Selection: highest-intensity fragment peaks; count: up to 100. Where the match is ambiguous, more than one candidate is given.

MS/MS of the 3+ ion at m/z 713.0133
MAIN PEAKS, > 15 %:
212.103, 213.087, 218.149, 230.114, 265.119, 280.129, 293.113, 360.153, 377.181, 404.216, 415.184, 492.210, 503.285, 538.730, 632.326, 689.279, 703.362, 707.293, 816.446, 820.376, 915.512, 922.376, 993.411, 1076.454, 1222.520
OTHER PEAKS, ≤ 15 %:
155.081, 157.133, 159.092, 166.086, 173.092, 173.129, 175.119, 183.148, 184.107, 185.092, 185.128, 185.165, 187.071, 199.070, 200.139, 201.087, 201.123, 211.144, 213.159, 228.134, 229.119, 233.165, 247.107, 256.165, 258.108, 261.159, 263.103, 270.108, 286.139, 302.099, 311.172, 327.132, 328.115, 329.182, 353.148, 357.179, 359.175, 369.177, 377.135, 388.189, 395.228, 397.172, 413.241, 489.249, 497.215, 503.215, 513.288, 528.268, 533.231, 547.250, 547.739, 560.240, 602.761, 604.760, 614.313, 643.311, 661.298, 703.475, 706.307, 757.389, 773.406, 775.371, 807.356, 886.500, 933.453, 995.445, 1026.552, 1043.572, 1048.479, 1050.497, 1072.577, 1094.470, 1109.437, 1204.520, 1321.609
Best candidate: LPMFGC[+57.0215]TDATQVLAEVGEAK
Match probability: 98%
Molecular formula: C92H149N23O31S2
Mass error: -2.4 ppm
Share of listed intensity explained: 58%
Backbone bonds with an ion: 14 of 19
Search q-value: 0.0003
Protein: Ribulose bisphosphate carboxylase small subunit, chloroplastic (LOC107771723, Q84QE5)
Position in protein: 129-148
Neutral mass: 2136.018 Da
Order not fixed by the main ion series: L1-P2, M3-F4, G5-C6, G17-E18, A19-K20
Peak assignments:
* 703.362 = y7
* 816.446 = y8
* 212.103 = int(TQ-H2O)
* 915.512 = y9
* 503.285 = y5
* 922.376 = b8
* 993.411 = b9
* 632.326 = y6
* 1222.520 = b11
* 404.216 = y4
* 1076.454 = b10-H2O
* 230.114 = int(TQ)
* 415.184 = int(EVGE)
* 218.149 = y2
* 211.144 = b2
* 185.128 = int(LA)
* 185.165 = int(VL-CO)
* 706.307 = b6
* 183.148 = a2
* 1043.572 = y10
* 213.159 = int(VL)
* 201.123 = y2-NH3
* 201.087 = int(AE)
* 1204.520 = b11-H2O
* 286.139 = int(EVG)
* 1321.609 = b12
* 329.182 = y3-H2O
* 528.268 = b5-H2O
* 187.071 = int(DA)
* 1094.470 = b10
* 229.119 = int(EV)
* 1026.552 = y10-NH3
* 807.356 = b7
* 200.139 = y2-H2O
* 157.133 = int(LA-CO)
* 173.092 = int(AT)
* 155.081 = int(AT-H2O)
* 614.313 = y6-H2O
* 357.179 = int(AEVG)
* 258.108 = int(GEA)
* 413.241 = int(VLAE)
* 513.288 = y10-H2O 2+
* 228.134 = int(QV)
* 489.249 = b4

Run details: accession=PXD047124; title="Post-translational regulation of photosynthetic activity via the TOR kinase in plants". Origin (species): Nicotiana benthamiana. The sample: material: leaf; treatment: biotin labelling; time: 30 min; extract: streptavidin enrichment of biotinylated proteins. Protease: trypsin. Mass spectrometer: Q Exactive. Fragmentation method: HCD.